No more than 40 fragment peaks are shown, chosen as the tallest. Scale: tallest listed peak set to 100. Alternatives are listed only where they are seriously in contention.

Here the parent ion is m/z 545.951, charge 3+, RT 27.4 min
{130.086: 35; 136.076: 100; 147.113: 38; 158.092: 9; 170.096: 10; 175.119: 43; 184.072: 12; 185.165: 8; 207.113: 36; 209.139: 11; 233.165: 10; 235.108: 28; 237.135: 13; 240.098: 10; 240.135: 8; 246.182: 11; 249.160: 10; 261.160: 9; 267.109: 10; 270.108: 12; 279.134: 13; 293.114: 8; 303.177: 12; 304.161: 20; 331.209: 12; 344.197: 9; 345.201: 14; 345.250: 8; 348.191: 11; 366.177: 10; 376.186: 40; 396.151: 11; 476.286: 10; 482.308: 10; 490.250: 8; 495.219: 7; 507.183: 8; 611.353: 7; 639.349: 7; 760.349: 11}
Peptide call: KSFLYEQEEHVVK
Probability correct: 99%
Competing matches: -
Theoretical neutral mass: 1634.8304 Da
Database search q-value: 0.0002
Source protein: IQ motif containing GTPase activating protein 2 (IQGAP2, F6V6L8)
Protein positions: 683-695
Observed mass: 1634.831 Da
Order taken from the database: K1-L4, E6-E8
Labelled peaks: y1 (147.113), y2 (246.182), y3 (345.250), y4 (482.308), y5 (611.353), b4 (476.286), b5 (639.349), y1-NH3 (130.086), y8-H2O(2+) (490.250), b6-NH3(2+) (376.186), int(SF-CO) (207.113), int(HV-CO) (209.139), int(FL-CO) (233.165), int(SF) (235.108), int(HV) (237.135), int(FL) (261.160), int(EH) (267.109), int(YE) (293.114), int(SFL) (348.191), int(EHV) (366.177), int(EEH) (396.151), int(EEHV) (495.219), imm. Y (136.076)

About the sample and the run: Taxonomy: Equus caballus. Sample conditions: material: synovial fluid; health: healthy; collection: post mortem, abattoir; extract: ProteoMiner low-abundance protein enrichment, on-bead tryptic digest. Proteins were cut into peptides with trypsin. The mass spectrometer was Q Exactive.